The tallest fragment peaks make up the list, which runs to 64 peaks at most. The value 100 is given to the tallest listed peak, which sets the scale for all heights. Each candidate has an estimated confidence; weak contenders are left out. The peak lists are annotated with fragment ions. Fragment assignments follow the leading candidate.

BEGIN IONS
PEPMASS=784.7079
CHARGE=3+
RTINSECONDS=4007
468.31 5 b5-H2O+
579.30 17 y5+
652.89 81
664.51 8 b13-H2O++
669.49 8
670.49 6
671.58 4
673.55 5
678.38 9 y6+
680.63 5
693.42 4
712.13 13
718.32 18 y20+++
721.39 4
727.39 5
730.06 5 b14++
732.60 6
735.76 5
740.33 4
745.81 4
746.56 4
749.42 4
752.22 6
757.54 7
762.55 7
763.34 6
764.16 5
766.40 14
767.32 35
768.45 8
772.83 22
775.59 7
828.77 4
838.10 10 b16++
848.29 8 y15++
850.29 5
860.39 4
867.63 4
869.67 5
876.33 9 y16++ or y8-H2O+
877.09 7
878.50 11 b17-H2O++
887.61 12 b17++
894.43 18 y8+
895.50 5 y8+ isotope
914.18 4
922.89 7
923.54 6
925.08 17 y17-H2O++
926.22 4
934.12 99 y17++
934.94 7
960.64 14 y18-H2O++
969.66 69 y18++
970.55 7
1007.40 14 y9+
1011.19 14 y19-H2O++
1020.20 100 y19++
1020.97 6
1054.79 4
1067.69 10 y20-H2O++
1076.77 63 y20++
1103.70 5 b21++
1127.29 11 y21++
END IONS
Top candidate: VTITAN[Deamidated]GDDEKEALDTVAETMK
Estimated probability: 80%
Close rivals: -

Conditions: Digestion was done with trypsin. Spectra were recorded on LTQ Orbitrap Velos using CID fragmentation. Fragment masses are of low resolution, good to about 0.5 m/z.